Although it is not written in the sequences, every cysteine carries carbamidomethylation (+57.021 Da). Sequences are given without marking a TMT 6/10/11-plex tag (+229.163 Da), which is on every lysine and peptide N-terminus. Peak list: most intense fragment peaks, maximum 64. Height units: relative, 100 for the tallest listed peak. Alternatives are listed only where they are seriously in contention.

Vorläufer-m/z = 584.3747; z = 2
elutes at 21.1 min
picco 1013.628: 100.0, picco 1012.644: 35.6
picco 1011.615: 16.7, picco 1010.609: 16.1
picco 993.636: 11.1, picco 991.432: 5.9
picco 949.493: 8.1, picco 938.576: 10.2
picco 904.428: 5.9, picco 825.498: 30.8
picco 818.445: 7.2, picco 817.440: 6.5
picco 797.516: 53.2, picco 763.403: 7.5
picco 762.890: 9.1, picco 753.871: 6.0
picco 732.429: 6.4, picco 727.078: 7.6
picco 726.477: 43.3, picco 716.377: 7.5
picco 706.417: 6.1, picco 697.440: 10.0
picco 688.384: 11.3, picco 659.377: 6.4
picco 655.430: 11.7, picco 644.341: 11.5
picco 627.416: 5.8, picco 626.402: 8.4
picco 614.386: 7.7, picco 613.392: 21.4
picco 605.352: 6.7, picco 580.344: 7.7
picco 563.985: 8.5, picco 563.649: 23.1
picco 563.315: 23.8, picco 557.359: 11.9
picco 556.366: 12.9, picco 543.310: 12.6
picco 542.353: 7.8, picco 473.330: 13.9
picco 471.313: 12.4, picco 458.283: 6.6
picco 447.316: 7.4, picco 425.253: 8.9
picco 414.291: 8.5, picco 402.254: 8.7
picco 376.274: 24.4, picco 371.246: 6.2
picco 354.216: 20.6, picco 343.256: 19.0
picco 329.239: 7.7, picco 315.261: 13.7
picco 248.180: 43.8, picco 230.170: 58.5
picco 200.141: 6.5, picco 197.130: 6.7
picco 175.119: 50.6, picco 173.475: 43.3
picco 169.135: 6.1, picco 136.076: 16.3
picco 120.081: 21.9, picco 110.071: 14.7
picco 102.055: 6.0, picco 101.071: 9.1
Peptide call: LQAALAPVR - 0.99
Mods: only the fixed ones
Error: +0.9 ppm
Protein: Uncharacterized protein (CHLRE_18g749797v5, A0A2K3CNK3)
Protein positions: 687-695
Taxon: Chlamydomonas reinhardtii
Precursor neutral mass: 1166.735 Da
Order taken from the database: P7-V8
Identified fragments:
m/z 230.17: intact tag
m/z 797.52: b6
m/z 175.12: y1
m/z 726.48: b5
m/z 825.50: y8
m/z 613.39: b4
m/z 354.22: y3-NH3
m/z 343.26: b1
m/z 315.26: a1
m/z 471.31: b2
m/z 993.64: b8
m/z 697.44: y7
m/z 101.07: immonium Q
m/z 425.25: y4-NH3
m/z 626.40: y6
m/z 542.35: b3
m/z 371.25: y3

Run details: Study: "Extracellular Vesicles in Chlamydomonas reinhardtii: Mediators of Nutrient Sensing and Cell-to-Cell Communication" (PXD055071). Sample origin: Chlamydomonas reinhardtii. Conditions of this sample: material: extracellular vesicles from culture medium. Proteolytic enzyme: trypsin. Fragmentation: HCD; instrument: Orbitrap Fusion.